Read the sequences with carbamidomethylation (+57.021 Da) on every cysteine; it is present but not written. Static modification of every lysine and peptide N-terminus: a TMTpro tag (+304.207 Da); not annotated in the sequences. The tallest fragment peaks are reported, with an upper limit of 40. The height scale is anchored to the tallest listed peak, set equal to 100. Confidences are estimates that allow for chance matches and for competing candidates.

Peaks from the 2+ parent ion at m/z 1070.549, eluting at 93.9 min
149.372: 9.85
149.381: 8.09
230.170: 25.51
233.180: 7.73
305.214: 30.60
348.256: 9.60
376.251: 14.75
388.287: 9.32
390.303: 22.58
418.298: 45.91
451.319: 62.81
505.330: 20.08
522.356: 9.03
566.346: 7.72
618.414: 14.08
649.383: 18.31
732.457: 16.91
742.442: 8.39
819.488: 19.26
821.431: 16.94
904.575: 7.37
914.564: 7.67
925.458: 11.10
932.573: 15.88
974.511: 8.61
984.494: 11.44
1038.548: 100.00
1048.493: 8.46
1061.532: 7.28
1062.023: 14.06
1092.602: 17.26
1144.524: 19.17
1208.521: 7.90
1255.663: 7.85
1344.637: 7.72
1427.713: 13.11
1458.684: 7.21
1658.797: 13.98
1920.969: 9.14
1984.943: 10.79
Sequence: ISLNSLCYGDM[+15.9949]DK - very strong
Mods: oxidation on M11
Chemical formula: C79[13C]14H152N18[15N]4O30S2
Calculated mass: 2139.0837 Da
Matched intensity: 76%
Bonds covered: 11 of 12
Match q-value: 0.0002
Source protein: Copine-3 (CPNE3, O75131)
Protein positions: 196-208
Organism: Homo sapiens
Precursor neutral mass: 2139.083 Da
Annotated peaks:
149.372: 9.85 <?>
149.381: 8.09 <?>
230.170: 25.51 <?>
233.180: 7.73 <?>
305.214: 30.60 <cleaved tag>
348.256: 9.60 <?>
376.251: 14.75 <?>
388.287: 9.32 <?>
390.303: 22.58 <a1+>
418.298: 45.91 <b1+>
451.319: 62.81 <y1+>
505.330: 20.08 <b2+>
522.356: 9.03 <?>
566.346: 7.72 <y2+>
618.414: 14.08 <b3+>
649.383: 18.31 <y3-CH4SO+>
732.457: 16.91 <b4+>
742.442: 8.39 <?>
819.488: 19.26 <b5+>
821.431: 16.94 <y5-CH4SO+>
904.575: 7.37 <a6+>
914.564: 7.67 <b6-H2O+>
925.458: 11.10 <?>
932.573: 15.88 <b6+>
974.511: 8.61 <?>
984.494: 11.44 <y6-CH4SO+>
1038.548: 100.00 <precursor-CH4SO++>
1048.493: 8.46 <y6+>
1061.532: 7.28 <?>
1062.023: 14.06 <?>
1092.602: 17.26 <b7+>
1144.524: 19.17 <y7-CH4SO+>
1208.521: 7.90 <y7+>
1255.663: 7.85 <b8+>
1344.637: 7.72 <y9-CH4SO+>
1427.713: 13.11 <b10+>
1458.684: 7.21 <y10-CH4SO+>
1658.797: 13.98 <y12-CH4SO+>
1920.969: 9.14 <?>
1984.943: 10.79 <?>

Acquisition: Sample from Homo sapiens. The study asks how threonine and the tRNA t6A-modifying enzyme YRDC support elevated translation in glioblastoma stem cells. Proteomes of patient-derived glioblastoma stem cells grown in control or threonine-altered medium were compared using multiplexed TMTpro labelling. Experimental condition: strain: GSC456; material: glioblastoma stem cells; health: glioblastoma; fraction: 04. Digested with trypsin. MS2 spectra: HCD, acquired on Orbitrap Fusion Lumos.